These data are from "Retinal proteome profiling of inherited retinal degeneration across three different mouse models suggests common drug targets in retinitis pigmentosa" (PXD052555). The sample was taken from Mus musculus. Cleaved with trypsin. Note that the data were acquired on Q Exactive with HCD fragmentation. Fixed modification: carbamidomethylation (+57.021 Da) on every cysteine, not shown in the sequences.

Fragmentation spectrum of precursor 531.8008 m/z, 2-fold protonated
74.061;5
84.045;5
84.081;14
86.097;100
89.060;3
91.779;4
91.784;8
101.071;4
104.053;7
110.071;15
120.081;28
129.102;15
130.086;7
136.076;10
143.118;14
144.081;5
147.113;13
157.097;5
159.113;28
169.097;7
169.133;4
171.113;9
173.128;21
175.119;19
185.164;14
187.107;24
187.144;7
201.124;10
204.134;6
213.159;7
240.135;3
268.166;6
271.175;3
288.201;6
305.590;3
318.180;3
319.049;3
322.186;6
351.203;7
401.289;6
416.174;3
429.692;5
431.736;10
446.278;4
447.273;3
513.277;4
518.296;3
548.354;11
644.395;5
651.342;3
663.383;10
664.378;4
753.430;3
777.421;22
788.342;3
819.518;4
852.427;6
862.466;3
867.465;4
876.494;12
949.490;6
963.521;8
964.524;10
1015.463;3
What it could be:
  VSVNDFIIR, 99%
PTMs: none
Theoretical neutral mass: 1061.5869 Da
Bonds covered: 8 of 8
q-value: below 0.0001
Protein match: Pyruvate dehydrogenase protein X component, mitochondrial (Pdhx, Q8BKZ9)
Measured neutral mass: 1061.587 Da
Residues the ladder does not order: none
Annotated peaks:
* 86.097 = Imm-L/I
* 159.113 = a2
* 120.081 = Imm-F
* 187.107 = b2
* 777.421 = y6
* 175.119 = y1
* 876.494 = y7
* 548.354 = y4
* 663.383 = y5
* 963.521 = y8
* 169.097 = b2-H2O
* 268.166 = b3-H2O
* 401.289 = y3
* 288.201 = y2
* 416.174 = internal-SVND
* 271.175 = y2-NH3